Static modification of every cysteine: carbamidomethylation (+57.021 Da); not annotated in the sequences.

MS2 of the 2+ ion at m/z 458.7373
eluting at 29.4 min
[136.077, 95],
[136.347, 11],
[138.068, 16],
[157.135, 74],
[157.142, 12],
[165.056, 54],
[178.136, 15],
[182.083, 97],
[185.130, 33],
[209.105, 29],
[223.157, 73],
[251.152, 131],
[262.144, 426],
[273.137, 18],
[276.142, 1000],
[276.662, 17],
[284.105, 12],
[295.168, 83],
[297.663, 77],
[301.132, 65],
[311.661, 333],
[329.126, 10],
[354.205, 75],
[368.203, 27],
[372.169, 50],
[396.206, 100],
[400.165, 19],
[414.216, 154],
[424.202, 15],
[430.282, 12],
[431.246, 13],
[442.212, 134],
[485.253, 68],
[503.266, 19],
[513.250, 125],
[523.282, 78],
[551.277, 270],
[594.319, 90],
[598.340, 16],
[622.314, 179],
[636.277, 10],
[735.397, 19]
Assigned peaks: y1+ = 182.083 | y2+ = 295.168 | y4+ = 503.266 | b2+ = 251.152 | b3+ = 414.216 | b4+ = 551.277 | b4++ = 276.142 | b5+ = 622.314 | b5++ = 311.661 | b6+ = 735.397 | b6++ = 368.203 | y4-H2O+ = 485.253 | b3-H2O+ = 396.206 | a2+ = 223.157 | a4+ = 523.282 | a5+ = 594.319 | internal AL-CO = 157.135 | internal AL = 185.130 | internal HA = 209.105 | internal YH-CO = 273.137 | internal YH = 301.132 | internal YHA = 372.169 | imm. Y = 136.077
Ranked matches: {"HLYHALY": "good"}
Chemical formula: C45H61N11O10; Theoretical neutral mass: 915.4603 Da; Error: -0.3 ppm; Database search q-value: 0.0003; From protein: Ribosomal protein L19 (LOC113496638, A0A7E5VTX2); Taxon: Trichoplusia ni; Order taken from the database: H1-L2

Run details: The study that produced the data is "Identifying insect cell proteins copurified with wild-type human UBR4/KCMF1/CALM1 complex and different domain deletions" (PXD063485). The sample material stems from Trichoplusia ni. Experimental condition: strain: High Five cells; material: purified recombinant human UBR4/KCMF1/CALM1 complex with copurified insect proteins; extract: HisTrap affinity and size-exclusion purification. Protease for the digest: trypsin. Run on Orbitrap Exploris 480, fragmented with HCD.